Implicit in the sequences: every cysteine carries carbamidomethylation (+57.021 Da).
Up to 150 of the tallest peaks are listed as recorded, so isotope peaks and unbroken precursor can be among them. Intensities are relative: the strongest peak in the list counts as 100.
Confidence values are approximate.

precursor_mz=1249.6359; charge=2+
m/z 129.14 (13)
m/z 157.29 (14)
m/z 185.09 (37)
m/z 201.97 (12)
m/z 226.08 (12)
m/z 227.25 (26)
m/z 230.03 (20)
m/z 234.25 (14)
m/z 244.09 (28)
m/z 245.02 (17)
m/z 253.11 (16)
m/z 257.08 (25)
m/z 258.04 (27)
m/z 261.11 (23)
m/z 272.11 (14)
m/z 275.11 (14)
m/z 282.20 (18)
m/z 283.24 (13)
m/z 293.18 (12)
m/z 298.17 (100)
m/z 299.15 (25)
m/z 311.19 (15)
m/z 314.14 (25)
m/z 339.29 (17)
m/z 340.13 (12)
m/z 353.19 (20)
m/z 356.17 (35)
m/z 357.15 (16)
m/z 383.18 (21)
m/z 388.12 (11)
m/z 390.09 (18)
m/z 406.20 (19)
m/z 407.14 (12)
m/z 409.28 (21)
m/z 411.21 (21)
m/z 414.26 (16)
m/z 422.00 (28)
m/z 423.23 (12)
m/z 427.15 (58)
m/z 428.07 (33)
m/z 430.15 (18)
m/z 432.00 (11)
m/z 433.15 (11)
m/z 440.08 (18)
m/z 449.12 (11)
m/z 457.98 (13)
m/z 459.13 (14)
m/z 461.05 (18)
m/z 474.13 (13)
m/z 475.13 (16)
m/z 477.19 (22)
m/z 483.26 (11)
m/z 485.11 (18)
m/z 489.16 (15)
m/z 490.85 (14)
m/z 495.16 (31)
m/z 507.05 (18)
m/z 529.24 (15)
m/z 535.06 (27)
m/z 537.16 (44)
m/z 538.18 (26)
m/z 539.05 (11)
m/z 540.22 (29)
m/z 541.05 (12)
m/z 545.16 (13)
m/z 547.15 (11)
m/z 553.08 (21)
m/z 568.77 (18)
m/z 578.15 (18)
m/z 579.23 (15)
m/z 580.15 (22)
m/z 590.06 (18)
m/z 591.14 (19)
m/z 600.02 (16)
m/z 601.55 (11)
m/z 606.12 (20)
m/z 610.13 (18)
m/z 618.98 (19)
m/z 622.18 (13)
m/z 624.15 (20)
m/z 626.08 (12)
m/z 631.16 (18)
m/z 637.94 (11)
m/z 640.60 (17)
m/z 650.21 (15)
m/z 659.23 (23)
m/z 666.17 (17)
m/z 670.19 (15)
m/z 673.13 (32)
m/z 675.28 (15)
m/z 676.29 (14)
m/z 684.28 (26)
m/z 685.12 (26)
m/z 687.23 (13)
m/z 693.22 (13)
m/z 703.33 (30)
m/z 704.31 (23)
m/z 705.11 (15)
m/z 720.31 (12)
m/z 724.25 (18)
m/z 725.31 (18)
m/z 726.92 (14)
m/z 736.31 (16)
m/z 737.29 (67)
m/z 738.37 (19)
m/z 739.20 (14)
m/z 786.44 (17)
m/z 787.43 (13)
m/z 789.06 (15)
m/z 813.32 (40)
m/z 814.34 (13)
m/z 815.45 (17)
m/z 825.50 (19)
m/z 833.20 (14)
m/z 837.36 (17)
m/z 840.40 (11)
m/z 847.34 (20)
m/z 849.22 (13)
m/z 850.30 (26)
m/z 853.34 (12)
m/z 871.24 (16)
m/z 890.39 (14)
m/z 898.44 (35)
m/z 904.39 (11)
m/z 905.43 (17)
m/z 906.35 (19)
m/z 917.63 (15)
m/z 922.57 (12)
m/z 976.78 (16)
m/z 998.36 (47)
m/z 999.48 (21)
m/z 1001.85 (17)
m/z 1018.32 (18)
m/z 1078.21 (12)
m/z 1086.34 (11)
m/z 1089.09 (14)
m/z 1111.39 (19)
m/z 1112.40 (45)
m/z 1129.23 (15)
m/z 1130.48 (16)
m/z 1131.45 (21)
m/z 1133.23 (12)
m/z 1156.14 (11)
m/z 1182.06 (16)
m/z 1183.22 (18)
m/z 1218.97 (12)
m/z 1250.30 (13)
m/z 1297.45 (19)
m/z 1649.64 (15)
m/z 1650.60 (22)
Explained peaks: 275.11: y2+; 390.09: y3+; 537.16: y4+; 684.28: y5+; 813.32: y6+; 998.36: y8+; 1111.39: y9+; 898.44: y16++; 185.09: b2+; 298.17: b3+; 411.21: b4+; 540.22: b5+; 703.33: b6+; 850.30: b7+; 1131.45: b10+; 257.08: y2-H2O+; 258.04: y2-NH3+; 541.05: b5+ M+1; 814.34: y6+ M+1; 999.48: y8+ M+1
Match: LAIIEYM[Oxidation]PALAGQLGQEFFDQK (confidence 0.99)
Modified residues: oxidation on M7
Formula: C115H176N26O34S
Calculated mass: 2497.2563 Da
Explained intensity: 21%
Backbone bonds with an ion: 14 of 21
Taxon: Drosophila melanogaster
Neutral mass: 2497.257 Da
Residues whose order the peaks leave open: L1-A2, P8-L10, A11-Q13, G15-Q16, Q21-K22

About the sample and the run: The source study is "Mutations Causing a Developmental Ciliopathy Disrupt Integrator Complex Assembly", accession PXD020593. The study's record names Drosophila melanogaster and Homo sapiens. The protein sample was treated with trypsin for digestion. Acquired on Orbitrap Fusion. Expect fragment mass errors of up to 0.5 m/z.